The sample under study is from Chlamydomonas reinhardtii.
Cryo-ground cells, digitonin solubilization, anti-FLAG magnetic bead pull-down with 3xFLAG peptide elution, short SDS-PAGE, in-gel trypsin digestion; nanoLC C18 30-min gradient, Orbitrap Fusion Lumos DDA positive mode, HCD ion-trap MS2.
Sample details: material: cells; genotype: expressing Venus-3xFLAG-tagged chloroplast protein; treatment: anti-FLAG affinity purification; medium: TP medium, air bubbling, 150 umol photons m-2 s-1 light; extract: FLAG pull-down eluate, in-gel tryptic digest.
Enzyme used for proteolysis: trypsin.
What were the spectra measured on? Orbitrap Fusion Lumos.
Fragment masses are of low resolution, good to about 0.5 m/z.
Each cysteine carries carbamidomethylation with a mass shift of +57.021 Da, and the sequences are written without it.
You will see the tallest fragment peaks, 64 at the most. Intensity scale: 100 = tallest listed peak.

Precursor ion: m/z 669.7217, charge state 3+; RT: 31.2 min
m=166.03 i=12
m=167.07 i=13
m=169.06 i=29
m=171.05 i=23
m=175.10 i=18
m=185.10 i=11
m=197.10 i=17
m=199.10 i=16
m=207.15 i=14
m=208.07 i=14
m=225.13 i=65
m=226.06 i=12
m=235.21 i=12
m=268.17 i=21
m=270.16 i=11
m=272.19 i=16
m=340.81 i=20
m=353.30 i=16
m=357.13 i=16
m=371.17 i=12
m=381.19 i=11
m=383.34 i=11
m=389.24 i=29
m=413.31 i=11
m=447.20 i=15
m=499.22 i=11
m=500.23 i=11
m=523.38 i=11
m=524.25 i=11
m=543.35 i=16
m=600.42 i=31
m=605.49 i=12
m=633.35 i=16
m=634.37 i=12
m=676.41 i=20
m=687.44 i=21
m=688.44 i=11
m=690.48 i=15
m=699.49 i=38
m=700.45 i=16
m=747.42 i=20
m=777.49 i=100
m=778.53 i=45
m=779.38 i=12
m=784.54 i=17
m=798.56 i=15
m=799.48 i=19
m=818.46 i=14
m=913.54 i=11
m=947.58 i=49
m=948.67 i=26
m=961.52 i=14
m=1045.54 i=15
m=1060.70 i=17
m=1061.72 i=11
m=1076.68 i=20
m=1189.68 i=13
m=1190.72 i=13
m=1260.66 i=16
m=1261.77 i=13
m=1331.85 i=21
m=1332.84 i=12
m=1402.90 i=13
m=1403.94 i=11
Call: SHPAVLAAAELGLPHAALLR (secure, 99%)
PTMs: none
Elemental formula: C91H151N27O24
From protein: SAP domain-containing protein (CHLRE_15g635650v5, A0A0M5MUP5)
Protein positions: 1295-1314
Explained peaks: {"y7": 777.49, "b2": 225.13, "y9": 947.58, "y7 isotope": 778.53, "y7^2+": 389.24, "y9 isotope": 948.67, "y13": 1331.85, "b7": 676.41, "b8": 747.42, "y6^2+": 340.81, "y1": 175.10, "a2 or b4^2+": 197.10, "y10 or b11": 1060.70, "y12": 1260.66, "y5": 543.35, "y5^2+": 272.19, "b2-H2O": 207.15, "b9": 818.46, "y12 isotope": 1261.77, "y11": 1189.68, "y14": 1402.90, "y13 isotope": 1332.84, "b6": 605.49, "y14 isotope": 1403.94, "y3-H2O": 383.34, "y2-H2O": 270.16}